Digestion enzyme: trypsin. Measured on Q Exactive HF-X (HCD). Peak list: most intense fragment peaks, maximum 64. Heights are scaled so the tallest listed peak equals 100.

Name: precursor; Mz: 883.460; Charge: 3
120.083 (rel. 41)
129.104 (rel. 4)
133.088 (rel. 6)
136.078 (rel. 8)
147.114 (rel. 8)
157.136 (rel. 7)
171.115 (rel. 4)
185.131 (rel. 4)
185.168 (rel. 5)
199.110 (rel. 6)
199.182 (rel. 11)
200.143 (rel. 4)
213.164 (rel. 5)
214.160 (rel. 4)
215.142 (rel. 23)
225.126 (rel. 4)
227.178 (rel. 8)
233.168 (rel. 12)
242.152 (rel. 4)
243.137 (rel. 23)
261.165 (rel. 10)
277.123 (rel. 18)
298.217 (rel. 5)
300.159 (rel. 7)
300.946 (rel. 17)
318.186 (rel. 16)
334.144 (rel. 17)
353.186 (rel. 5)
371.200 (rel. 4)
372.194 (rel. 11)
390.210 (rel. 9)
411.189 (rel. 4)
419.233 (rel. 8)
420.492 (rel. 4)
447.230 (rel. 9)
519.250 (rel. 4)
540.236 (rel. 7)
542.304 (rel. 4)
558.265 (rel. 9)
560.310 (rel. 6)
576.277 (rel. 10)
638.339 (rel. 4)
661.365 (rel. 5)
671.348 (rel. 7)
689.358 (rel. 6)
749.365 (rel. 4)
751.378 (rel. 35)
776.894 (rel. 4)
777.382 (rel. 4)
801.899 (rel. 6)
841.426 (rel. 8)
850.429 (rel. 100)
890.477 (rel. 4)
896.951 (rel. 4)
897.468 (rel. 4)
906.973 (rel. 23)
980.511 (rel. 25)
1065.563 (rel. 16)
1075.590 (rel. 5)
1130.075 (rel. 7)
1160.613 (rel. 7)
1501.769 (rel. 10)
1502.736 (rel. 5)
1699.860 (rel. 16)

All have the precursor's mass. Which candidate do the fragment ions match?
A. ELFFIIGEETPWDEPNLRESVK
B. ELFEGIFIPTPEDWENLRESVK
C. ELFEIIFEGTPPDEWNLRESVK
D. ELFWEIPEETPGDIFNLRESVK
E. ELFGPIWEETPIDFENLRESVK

Answer: B, ELFEGIFIPTPEDWENLRESVK.

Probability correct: 99%
Interpreted peaks:
120.083	immonium F
129.104	y1-H2O
147.114	y1
171.115	internal GI
199.110	internal PT
215.142	a2
225.126	b2-H2O
233.168	internal LF-CO
243.137	b2
261.165	internal LF
277.123	internal FE
300.159	internal EGI
318.186	internal GIF
334.144	internal FEG
372.194	b3-H2O
390.210	b3
447.230	internal LFEG
519.250	b4
540.236	internal PTPED
558.265	b5-H2O
576.277	b5
638.339	y10(2+)
661.365	a6
671.348	b6-H2O
689.358	b6
751.378	y12(2+)
801.899	y13(2+)
841.426	y14-H2O(2+)
850.429	y14(2+)
906.973	y15(2+)
980.511	y16(2+)
1065.563	y18(2+)
1130.075	y19(2+)
1160.613	y9
1501.769	y12
1699.860	y14